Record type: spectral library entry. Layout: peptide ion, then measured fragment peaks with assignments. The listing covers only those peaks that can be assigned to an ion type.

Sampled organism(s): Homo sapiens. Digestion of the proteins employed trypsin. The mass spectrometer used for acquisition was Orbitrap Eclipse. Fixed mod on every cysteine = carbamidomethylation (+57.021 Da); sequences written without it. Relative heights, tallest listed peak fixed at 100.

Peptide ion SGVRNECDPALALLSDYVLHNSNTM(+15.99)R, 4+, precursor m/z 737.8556
157.133 6 AL-CO internal
169.097 8 PA internal
185.128 7 AL internal
282.181 6 PAL internal
353.218 6 PALA internal
366.129 5 SDY internal
438.193 6 y7++
450.685 5 b8-H2O++
459.690 23 b8++
465.198 6 SDYV internal
494.735 8 y8++
508.217 30 b9++
534.730 13 b10-H2O++
535.224 5 b10-NH3++
543.735 71 b10++
591.272 12 b11-H2O++
600.277 53 b11++
624.277 8 y5+
625.800 13 y10++
626.792 10 b12-H2O++
635.795 78 b12++
643.315 6 b6+
674.321 6 y6-CH4SO+
677.682 10 y18+++
678.016 21 y18+++ isotope
683.314 22 y11++
692.337 24 b13++
694.831 10 y12-CH4SO++
726.830 87 y12++
748.879 5 b14++
749.383 5 b14++ isotope
751.373 15 y13-CH4SO++
751.874 17 y13-CH4SO++ isotope
774.866 5 y13-NH3++
783.372 100 y13++
803.345 9 b7+
807.916 10 y14-CH4SO++
808.416 11 y14-CH4SO++ isotope
811.381 11 y7-CH4SO+
839.914 67 y14++
843.433 13 y15-CH4SO++
866.926 6 y15-NH3++
875.379 24 y7+
875.432 75 y15++
899.974 8 y16-CH4SO++
900.363 6 b8-H2O+
918.373 72 b8+
924.466 8 y8-CH4SO+
931.975 37 y16++
967.494 8 y17++
988.462 17 y8+
1016.019 18 y18++
1086.462 56 b10+
1199.547 9 b11+
1270.583 13 b12+
ID confidence: 0.99